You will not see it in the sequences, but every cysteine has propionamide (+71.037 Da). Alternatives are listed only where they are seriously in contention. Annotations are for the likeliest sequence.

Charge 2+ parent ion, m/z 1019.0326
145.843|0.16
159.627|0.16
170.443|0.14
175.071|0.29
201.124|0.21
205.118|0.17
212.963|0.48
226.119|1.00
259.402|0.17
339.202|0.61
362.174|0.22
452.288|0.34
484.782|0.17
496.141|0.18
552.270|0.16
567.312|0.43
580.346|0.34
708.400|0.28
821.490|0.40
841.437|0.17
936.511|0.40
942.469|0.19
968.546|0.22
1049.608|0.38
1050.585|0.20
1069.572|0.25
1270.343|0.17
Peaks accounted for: y2 205.118, y5 552.270, b5 567.312, b8 936.511, b9 1049.608, a2 201.124, int(IPQ) 339.202, int(TM[+15.9949]L) 362.174, int(IPQI) 452.288, int(PQILQ) 580.346, int(PQILQQ) 708.400
Shortlist: {"DIPQILQQIFTSTM[+15.9949]LSSV": "highly likely"}
Calculated mass: 2036.0500 Da; Mass error: +0.3 ppm; Share of listed intensity explained: 45%; Cleavages seen: 5 of 17; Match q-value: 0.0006; From protein: von Willebrand factor A domain-containing protein 8 (VWA8, F1MIM5); Position in protein: 1856-1873; Order taken from the database: D1-I5, L6-Q8, F10-T13, M14-S16, S17-V18

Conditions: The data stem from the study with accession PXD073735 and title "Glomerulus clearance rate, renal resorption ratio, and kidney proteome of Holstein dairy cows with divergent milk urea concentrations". The sample comes from Bos taurus. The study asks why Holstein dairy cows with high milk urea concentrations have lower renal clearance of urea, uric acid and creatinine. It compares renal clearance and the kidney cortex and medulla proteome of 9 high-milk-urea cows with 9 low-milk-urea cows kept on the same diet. Sample details: strain: German Holstein; material: kidney cortex and medulla; medium: total mixed ration, 15% crude protein. Proteolytic enzyme: trypsin. Tandem mass spectra were obtained on Q Exactive HF.